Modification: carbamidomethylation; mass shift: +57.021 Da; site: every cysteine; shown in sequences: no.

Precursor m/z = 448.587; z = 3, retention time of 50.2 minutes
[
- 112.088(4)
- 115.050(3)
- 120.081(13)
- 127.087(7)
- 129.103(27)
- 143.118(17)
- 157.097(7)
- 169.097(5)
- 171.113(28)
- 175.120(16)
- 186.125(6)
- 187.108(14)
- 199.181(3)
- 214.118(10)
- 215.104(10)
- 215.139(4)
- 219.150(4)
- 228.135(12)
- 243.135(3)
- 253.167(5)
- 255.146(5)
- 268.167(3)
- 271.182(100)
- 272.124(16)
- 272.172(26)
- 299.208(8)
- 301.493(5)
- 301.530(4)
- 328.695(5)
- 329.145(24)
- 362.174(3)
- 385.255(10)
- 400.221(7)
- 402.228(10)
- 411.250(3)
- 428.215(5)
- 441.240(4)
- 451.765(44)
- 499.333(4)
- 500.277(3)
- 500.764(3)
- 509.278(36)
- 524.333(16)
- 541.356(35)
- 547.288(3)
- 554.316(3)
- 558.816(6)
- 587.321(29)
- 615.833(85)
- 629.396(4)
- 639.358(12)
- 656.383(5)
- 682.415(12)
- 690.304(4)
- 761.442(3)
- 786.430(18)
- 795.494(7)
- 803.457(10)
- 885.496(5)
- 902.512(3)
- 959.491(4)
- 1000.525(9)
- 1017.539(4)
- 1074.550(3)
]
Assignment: LGGVDVFDLRPR
Confidence: 99%
Mods: none
Formula: C60H98N18O17
Explained intensity: 84%
Neutral mass: 1342.739 Da
Explained peaks:
m/z 112.088: immonium R-NH3
m/z 115.050: internal GG
m/z 120.081: immonium F
m/z 129.103: internal GV-CO
m/z 143.118: a2
m/z 157.097: internal GV
m/z 171.113: b2
m/z 175.120: y1
m/z 187.108: internal VD-CO
m/z 214.118: internal GGV
m/z 215.104: internal VD
m/z 228.135: b3
m/z 255.146: y2-NH3
m/z 271.182: y4(2+)
m/z 272.124: internal GVD
m/z 272.172: y2
m/z 328.695: y5(2+)
m/z 329.145: internal GGVD
m/z 362.174: internal DVF
m/z 402.228: y6(2+)
m/z 411.250: y3-NH3
m/z 451.765: y7(2+)
m/z 500.277: y8-H2O(2+)
m/z 500.764: y8-NH3(2+)
m/z 509.278: y8(2+)
m/z 524.333: y4-NH3
m/z 541.356: y4
m/z 558.816: y9(2+)
m/z 587.321: y10(2+)
m/z 615.833: y11(2+)
m/z 639.358: y5-NH3
m/z 656.383: y5
m/z 786.430: y6-NH3
m/z 803.457: y6
m/z 885.496: y7-NH3
m/z 1000.525: y8-NH3
m/z 1017.539: y8

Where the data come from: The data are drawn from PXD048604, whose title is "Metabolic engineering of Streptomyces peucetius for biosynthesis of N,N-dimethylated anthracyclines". Sample: Streptomyces peucetius subsp. caesius. The enzyme used for digestion was trypsin. Mass spectrometer Q Exactive HF, fragmentation HCD.